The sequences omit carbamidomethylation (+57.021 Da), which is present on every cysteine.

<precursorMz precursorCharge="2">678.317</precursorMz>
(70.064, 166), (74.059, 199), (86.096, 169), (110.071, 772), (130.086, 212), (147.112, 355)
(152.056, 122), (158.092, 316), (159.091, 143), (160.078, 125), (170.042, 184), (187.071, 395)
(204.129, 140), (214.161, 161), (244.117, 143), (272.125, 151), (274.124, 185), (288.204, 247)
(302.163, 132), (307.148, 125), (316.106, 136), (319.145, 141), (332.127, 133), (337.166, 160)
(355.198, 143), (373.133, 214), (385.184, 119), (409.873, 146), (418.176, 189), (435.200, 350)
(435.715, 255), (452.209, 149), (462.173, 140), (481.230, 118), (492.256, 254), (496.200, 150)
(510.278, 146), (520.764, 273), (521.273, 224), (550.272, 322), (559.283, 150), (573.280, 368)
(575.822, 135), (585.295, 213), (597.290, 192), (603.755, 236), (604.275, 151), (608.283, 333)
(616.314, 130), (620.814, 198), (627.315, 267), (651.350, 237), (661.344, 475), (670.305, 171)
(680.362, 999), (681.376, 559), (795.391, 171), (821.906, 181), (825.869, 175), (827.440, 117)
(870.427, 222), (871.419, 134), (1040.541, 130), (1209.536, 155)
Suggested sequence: DAEGLGQHLQCK
Confidence: very strong, 99%
Other candidates: none
Chemical formula: C55H90N18O20S | Explained intensity: 31% | Bond coverage: 8 of 11 | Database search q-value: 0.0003 | Protein: Glyceraldehyde-3-phosphate dehydrogenase (HU747_14280, A0ABR6V8C6) | Measured neutral mass: 1354.619 Da
Peak labels:
- 147.112: y1
- 307.148: y2
- 435.200: y3
- 870.427: y7
- 435.715: y7²⁺
- 492.256: y8²⁺
- 1040.541: y9
- 520.764: y9²⁺
- 585.295: y10²⁺
- 620.814: y11²⁺
- 187.071: b2
- 373.133: b4
- 1209.536: b11
- 130.086: y1-NH3
- 418.176: y3-NH3
- 86.096: imm. L/I
- 110.071: imm. H

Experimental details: Taxonomy: Pseudomonas taiwanensis. Experimental condition: strain: VLB120; material: cells. Enzymatic digestion was performed using trypsin. Analysis was carried out on 6550 iFunnel Q-TOF LC/MS.